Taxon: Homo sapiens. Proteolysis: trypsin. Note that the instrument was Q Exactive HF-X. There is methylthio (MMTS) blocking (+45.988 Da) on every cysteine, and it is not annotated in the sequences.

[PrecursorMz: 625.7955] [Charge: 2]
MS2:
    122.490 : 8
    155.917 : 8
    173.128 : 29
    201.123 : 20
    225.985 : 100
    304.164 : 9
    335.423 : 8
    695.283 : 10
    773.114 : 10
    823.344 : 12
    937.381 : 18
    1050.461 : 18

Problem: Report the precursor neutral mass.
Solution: 1249.576 Da; that is (m/z − 1.00728) times 2.

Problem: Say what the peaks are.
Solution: 304.164 -> y2 +ER, 695.283 -> y5 +CIE, 823.344 -> y6 +Q, 937.381 -> y7 +N, 1050.461 -> y8 +L, 201.123 -> b2 +SL, 173.128 -> a2

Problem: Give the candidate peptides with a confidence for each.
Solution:
1) SLLNQCIEER, probability 99%